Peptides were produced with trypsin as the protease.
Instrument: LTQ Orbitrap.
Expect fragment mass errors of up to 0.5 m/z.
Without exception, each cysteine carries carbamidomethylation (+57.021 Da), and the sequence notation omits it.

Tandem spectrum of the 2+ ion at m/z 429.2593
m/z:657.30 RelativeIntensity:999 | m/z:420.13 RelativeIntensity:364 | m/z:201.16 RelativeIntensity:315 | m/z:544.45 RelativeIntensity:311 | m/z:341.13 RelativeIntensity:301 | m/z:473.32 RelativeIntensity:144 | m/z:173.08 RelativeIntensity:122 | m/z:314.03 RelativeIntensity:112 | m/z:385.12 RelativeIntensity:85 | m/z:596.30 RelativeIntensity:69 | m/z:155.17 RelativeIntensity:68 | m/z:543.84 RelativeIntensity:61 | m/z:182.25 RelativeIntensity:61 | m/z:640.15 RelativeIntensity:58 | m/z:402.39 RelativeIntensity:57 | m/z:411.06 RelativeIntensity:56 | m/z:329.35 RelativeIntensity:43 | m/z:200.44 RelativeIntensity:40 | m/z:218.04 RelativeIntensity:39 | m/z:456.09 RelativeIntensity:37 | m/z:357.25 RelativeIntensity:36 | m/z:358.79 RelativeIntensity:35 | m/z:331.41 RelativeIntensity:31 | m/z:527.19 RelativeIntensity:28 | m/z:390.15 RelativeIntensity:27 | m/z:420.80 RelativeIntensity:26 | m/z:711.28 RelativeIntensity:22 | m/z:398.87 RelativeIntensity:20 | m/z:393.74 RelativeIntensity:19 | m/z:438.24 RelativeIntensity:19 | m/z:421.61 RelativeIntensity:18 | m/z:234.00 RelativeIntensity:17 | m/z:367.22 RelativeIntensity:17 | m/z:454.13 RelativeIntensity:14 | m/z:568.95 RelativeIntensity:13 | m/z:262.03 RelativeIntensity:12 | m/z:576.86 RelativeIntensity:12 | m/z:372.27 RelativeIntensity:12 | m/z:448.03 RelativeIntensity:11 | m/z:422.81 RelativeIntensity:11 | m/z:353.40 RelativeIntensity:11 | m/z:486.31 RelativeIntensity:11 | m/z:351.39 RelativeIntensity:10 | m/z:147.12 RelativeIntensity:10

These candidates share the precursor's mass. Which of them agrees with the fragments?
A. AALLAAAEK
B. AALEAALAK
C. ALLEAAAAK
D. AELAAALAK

The answer is AELAAALAK, option D.

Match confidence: 99%
Matched peaks: a2+ 173.08, b2+ 201.16, y2+ 218.04, b3+ 314.03, y7++ 329.35, b4+ 385.12, p-H2O++ 420.13, b5+ 456.09, y5+ 473.32, y6+ 544.45, y7+ 657.30, b8+ 711.28